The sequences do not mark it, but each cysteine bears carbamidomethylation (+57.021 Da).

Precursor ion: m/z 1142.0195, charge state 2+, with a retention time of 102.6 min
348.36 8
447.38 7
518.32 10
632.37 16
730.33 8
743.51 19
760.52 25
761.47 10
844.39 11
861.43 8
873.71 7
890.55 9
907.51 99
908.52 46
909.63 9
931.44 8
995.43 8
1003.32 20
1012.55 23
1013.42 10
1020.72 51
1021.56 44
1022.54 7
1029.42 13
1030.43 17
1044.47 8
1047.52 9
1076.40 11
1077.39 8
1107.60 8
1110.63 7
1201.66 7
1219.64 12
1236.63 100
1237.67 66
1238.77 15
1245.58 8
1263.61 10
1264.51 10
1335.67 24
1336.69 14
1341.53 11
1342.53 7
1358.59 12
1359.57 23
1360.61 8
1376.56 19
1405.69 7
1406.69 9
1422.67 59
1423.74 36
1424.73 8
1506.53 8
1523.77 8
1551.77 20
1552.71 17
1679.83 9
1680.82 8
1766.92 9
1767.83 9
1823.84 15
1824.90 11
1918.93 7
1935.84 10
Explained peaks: y11 1236.63 | y8 907.51 | y11 iso1 1237.67 | y13 1422.67 | y9 or y19(2+) 1020.72 | y8 iso1 908.52 | y13 iso1 1423.74 | y7 760.52 | y12 1335.67 | b13-NH3 1359.57 | y14 1551.77 | b13 1376.56 | y14 iso1 1552.71 | b10-NH3 1030.43 | y6 632.37 | y17 1823.84 | y12 iso1 1336.69 | b10-H2O 1029.42 | y11-NH3 1219.64 | b13-H2O 1358.59 | b8-NH3 844.39 | y17 iso1 1824.90 | b18 1935.84 | y7 iso1 761.47 | b12 1263.61 | y5 518.32 | b10 1047.52 | y16 iso1 1767.83 | y16 1766.92 | y15 1679.83 | b13-NH3 iso1 1360.61 | b12-H2O 1245.58 | b8 861.43 | b14 1523.77 | y3 348.36 | y15 iso1 1680.82 | b14-NH3 1506.53 | b9-NH3 931.44 | y13-NH3 1405.69 | b18-NH3 1918.93 | y4 447.38
ID: NQGCGSQESVTDIFQNAVNSK (confidence 99%)
Modifications: only the fixed ones
Formula: C92H147N29O37S
Monoisotopic mass: 2282.0233 Da
Matched intensity: 76%
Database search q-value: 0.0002
Order taken from the database: N1-C4, T11-D12, N19-K21

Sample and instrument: organism=Drosophila melanogaster. Conditions of this sample: material: whole larvae; genotype: act-Gal4, Gal80ts > UAS-Ihog-RFP; treatment: RFP-Trap pull-down of Ihog-RFP; time: 18 h transgene expression; extract: RFP-Trap immunoprecipitate. The peptides result from digestion with trypsin. Which instrument and fragmentation? LTQ Orbitrap Velos and CID. Expect fragment mass errors of up to 0.5 m/z.